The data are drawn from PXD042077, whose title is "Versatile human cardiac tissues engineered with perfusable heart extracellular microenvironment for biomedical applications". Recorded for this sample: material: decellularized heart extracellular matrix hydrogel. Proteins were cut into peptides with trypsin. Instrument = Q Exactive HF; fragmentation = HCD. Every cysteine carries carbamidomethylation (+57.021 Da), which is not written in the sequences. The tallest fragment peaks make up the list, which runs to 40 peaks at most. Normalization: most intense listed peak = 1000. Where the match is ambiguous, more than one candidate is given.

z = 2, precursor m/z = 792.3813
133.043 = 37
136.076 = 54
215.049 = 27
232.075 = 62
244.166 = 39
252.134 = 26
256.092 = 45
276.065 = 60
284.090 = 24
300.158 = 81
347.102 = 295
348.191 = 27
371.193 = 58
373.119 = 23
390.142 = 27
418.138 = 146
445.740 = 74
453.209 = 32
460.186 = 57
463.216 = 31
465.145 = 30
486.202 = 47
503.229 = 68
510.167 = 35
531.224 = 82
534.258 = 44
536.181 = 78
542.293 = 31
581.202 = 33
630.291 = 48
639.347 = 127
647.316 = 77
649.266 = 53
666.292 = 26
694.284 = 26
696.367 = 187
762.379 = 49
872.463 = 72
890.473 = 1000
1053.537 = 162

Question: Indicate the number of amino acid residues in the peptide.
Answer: It has 15 residues.

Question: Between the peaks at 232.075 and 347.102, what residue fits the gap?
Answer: It works out to 115.027, which fits aspartate (D) (residue mass 115.027).

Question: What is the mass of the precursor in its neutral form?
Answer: 1582.748 Da, the result of (m/z minus 1.00728) times 2.

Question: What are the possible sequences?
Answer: ACDALYPPGPPSNPK
How sure: 0.99

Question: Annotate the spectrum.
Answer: 133.043 [imm(C(cam))], 136.076 [imm(Y)], 232.075 [b2], 244.166 [y2], 252.134 [int PPG], 276.065 [int CD], 300.158 [int DAL], 347.102 [b3], 348.191 [int ALY], 390.142 [a4], 418.138 [b4], 445.740 [y9^2], 460.186 [int CDAL], 463.216 [int DALY], 503.229 [a5], 531.224 [b5], 542.293 [y5], 639.347 [y6], 666.292 [a6], 694.284 [b6], 696.367 [y7], 872.463 [y9-H2O], 890.473 [y9], 1053.537 [y10]

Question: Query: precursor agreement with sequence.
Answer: The calculated m/z is 792.3798, so the error is +1.9 ppm.